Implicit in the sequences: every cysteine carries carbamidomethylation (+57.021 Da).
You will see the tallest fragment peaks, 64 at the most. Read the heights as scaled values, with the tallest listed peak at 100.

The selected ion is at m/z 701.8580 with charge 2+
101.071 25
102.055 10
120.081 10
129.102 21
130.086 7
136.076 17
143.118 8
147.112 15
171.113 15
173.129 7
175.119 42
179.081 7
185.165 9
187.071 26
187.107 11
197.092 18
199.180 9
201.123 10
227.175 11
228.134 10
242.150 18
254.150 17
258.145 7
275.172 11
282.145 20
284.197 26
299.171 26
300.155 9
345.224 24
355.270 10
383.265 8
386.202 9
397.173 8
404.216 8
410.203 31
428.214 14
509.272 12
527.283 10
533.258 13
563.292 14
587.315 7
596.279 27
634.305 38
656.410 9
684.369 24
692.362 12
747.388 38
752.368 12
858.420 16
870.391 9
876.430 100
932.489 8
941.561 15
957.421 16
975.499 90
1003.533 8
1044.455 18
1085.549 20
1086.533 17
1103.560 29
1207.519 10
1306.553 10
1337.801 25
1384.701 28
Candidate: EGLQVELTEEQK (99%)
PTMs: none
Monoisotopic mass: 1401.6987 Da
Bonds covered: 10 of 11
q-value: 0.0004
Observed mass: 1401.701 Da
What each peak is: imm(Q) 101.071; a1 102.055; y1-H2O 129.102; y1-NH3 130.086; internal GL-CO 143.118; y1 147.112; internal GL 171.113; b2 187.071; internal QV 228.134; internal LQ 242.150; y2-NH3 258.145; y2 275.172; b3-H2O 282.145; internal GLQ 299.171; b3 300.155; y3-H2O 386.202; y3 404.216; b4-H2O 410.203; b4 428.214; b5-H2O 509.272; b5 527.283; y4 533.258; y5 634.305; y6 747.388; y7-H2O 858.420; y7 876.430; y8 975.499; y9-H2O 1085.549; y9-NH3 1086.533; y9 1103.560

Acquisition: Derived from Nicotiana benthamiana. Experimental condition: material: leaf nuclear fractions and isolated Cajal bodies; extract: fluorescence-activated sorted nuclei and particles, crosslink reversed; method: label-free, Orbitrap Exploris 480, top20 HCD; pooled peak list. The protease here was trypsin. Fragments with a clear isotope pattern were recalculated as singly charged ions.